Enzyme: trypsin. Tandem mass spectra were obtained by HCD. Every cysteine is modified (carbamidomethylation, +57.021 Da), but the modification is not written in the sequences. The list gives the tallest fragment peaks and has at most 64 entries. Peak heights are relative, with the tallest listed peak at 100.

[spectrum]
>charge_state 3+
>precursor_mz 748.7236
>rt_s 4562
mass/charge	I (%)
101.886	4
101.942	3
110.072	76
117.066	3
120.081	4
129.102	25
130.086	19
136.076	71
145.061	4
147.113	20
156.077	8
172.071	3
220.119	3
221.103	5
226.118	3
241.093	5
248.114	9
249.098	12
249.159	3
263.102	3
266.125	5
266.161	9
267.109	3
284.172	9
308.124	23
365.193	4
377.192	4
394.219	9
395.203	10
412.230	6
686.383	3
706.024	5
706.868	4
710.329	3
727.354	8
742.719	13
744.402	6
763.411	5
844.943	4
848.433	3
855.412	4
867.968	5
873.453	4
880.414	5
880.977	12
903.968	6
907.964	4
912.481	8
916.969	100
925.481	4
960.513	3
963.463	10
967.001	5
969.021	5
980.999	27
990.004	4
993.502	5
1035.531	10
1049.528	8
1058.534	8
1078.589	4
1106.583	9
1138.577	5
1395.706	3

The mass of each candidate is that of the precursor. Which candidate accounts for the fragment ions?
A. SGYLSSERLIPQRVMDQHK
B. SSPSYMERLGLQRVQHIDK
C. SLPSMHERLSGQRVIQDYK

Choose A, SGYLSSERLIPQRVMDQHK.

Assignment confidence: very strong, 99%
Fragment annotation: 916.969 b16(2+), 110.072 Imm-H, 136.076 Imm-Y, 980.999 b17(2+), 129.102 y1-H2O, 308.124 b3, 147.113 y1, 130.086 y1-NH3, 742.719 parent-H2O(3+), 395.203 y3-NH3, 284.172 y2, 1106.583 b10, 394.219 y3-H2O, 266.161 y2-H2O, 1049.528 b18(2+), 727.354 internal PQRVMD, 912.481 y15(2+), 744.402 b13(2+), 412.230 y3, 903.968 y15-NH3(2+), 1138.577 y9, 969.021 y16(2+), 880.414 b8, 993.502 b9, 266.125 internal QH, 907.964 b16-H2O(2+), 1078.589 a10, 145.061 b2, 117.066 a2, 960.513 y16-NH3(2+), 226.118 internal PQ